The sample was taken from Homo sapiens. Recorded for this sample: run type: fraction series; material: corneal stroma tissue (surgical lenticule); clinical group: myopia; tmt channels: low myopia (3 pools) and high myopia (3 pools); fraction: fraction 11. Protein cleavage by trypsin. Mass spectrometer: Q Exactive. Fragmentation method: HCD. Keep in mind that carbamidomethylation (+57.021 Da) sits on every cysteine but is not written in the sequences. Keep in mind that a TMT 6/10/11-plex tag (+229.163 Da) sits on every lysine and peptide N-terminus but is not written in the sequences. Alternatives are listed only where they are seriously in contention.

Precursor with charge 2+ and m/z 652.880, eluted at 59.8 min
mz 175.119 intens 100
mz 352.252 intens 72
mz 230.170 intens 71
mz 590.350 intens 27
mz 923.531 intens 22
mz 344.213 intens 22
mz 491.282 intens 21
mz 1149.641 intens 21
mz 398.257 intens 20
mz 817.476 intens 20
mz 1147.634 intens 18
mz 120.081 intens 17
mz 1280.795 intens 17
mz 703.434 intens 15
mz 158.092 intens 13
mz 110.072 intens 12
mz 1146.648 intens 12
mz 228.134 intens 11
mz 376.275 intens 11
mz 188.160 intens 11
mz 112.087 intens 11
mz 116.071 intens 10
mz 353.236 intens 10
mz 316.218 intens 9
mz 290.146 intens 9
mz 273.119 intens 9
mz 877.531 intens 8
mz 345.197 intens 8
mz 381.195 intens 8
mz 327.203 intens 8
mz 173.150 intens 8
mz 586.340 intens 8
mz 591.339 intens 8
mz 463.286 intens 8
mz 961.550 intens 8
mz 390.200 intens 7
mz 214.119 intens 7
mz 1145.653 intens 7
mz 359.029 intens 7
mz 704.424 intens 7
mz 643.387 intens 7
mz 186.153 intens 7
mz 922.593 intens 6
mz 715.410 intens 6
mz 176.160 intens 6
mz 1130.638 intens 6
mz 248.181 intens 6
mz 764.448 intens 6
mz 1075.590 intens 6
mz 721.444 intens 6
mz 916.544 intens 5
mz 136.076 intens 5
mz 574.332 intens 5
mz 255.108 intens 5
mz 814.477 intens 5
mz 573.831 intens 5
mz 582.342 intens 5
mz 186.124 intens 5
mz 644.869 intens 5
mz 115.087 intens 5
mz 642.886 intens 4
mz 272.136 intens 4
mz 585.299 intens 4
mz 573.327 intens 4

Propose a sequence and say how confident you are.
NFVINVVN(+0.98)R
ID confidence: confident
Competing matches: none

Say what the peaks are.
ion	m/z
y1	175.12
intact tag	230.17
b3	590.35
b1	344.21
b2	491.28
b5	817.48
immonium F	120.08
b4	703.43
y1-NH3	158.09
immonium R-NH3	112.09
a1	316.22
y2	290.15
y2-NH3	273.12
VIN internal	327.20
a2	463.29
y8	961.55
y6	715.41
b8	1130.64
b6	916.54
y7	814.48
y2-H2O	272.14
y5-NH3	585.30
b3-NH3	573.33

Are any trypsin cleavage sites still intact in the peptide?
No missed sites.

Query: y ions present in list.
y1, y2, y6, y7 and y8.

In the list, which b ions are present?
b1, b2, b3, b4, b5, b6 and b8.